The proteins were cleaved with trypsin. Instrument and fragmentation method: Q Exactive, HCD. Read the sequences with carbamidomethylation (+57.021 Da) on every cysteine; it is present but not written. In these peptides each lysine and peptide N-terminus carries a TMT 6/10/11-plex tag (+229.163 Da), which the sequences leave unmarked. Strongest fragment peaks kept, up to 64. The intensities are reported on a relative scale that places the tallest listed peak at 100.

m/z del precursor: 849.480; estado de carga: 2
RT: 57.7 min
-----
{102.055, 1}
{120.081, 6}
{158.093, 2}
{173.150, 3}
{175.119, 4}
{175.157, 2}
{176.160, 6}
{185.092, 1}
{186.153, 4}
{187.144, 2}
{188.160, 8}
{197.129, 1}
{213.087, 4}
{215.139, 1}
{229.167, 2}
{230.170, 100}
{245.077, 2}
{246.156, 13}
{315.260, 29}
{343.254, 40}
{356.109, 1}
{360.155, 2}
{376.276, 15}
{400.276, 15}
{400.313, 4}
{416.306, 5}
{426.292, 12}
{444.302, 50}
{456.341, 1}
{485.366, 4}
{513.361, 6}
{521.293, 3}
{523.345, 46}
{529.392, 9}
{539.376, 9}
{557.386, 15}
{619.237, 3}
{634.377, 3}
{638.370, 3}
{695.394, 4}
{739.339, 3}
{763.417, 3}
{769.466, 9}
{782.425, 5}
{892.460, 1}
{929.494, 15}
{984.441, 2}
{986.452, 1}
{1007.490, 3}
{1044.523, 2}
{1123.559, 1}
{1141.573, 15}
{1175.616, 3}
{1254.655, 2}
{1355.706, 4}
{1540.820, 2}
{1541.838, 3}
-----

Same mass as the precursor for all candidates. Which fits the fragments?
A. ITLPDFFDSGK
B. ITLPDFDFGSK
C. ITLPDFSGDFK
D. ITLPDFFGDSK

Option C, ITLPDFSGDFK. Series b and y, matched ions: 11 for A, 11 for B, 15 for C and 11 for D.

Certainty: high, 99%
Marked peaks: 120.081 (immonium F) | 185.092 (int(PD-CO)) | 187.144 (int(TL-CO)) | 197.129 (int(TL-H2O)) | 213.087 (int(PD)) | 215.139 (int(TL)) | 230.170 (whole tag) | 315.260 (a1) | 343.254 (b1) | 360.155 (int(PDF)) | 376.276 (y1) | 416.306 (a2) | 426.292 (b2-H2O) | 444.302 (b2) | 523.345 (y2) | 529.392 (a3) | 539.376 (b3-H2O) | 557.386 (b3) | 619.237 (int(PDFSGD)) | 638.370 (y3) | 695.394 (y4) | 769.466 (b5) | 782.425 (y5) | 929.494 (y6) | 1044.523 (y7) | 1123.559 (y8-H2O) | 1141.573 (y8) | 1175.616 (b9) | 1254.655 (y9) | 1355.706 (y10)